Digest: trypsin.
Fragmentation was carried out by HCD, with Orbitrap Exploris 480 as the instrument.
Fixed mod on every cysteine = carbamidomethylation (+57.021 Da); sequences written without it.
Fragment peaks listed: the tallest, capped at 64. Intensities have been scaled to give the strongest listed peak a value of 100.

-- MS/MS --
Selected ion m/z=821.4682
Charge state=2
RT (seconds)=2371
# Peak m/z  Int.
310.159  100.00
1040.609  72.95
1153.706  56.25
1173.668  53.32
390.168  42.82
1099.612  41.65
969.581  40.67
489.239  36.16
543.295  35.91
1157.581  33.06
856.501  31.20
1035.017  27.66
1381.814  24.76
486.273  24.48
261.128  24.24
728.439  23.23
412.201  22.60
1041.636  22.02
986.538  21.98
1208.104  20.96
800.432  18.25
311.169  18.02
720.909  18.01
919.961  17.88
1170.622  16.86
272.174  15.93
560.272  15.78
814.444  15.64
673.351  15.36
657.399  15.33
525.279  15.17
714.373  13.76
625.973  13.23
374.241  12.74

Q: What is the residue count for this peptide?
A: The peptide is 15 residues long.

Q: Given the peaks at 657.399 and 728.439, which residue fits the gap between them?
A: Gap: 71.040 | Match: alanine (A) | Residue mass: 71.037

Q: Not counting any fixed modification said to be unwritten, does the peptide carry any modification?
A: Yes, report oxidation on M1.

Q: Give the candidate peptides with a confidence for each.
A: M[Oxidation]IEVIAIQAAQAVLR
Conf.: 0.99

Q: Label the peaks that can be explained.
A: 261.128 -> b2, 390.168 -> b3, 489.239 -> b4, 657.399 -> y6, 673.351 -> b6, 728.439 -> y7, 856.501 -> y8, 969.581 -> y9, 1040.609 -> y10, 1153.706 -> y11, 1381.814 -> y13

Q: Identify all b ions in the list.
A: b2, b3, b4 and b6.

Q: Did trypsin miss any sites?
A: There are none.

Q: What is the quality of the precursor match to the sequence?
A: The calculated m/z is 821.4715, so the error is -4.0 ppm.

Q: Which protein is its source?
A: diguanylate cyclase (HNV28_36875, A0A7Y4IR32), residues 520 to 534; the same sequence is also encoded elsewhere (other genes: 1).